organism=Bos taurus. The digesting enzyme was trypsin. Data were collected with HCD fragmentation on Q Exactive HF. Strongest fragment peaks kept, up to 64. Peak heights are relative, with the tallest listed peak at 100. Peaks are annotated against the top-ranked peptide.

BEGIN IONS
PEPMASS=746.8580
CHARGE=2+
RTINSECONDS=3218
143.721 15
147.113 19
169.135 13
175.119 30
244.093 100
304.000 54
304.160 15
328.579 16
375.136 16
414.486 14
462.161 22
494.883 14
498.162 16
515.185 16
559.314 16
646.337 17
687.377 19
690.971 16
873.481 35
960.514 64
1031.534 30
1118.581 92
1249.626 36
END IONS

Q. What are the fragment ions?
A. y1 (175.12), b2 (244.09), y2 (304.16), b3 (375.14), b4 (462.16), b5-H2O (515.19), y5 (559.31), y6 (687.38), y8 (873.48), y9 (960.51), y10 (1031.53), y11 (1118.58), y12 (1249.63)

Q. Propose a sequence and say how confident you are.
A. DQMSASSVQALAER
Chance of being right: 99%
Runners-up: -

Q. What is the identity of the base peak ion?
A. The m/z 244.093 peak is b2, meaning the first 2 residues (DQ), charge 1+.

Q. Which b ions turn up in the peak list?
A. b2, b3 and b4.

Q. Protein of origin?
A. STX6 protein (STX6, A2VE18), residues 104 to 117.

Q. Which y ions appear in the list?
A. y1, y2, y5, y6, y8, y9, y10, y11 and y12.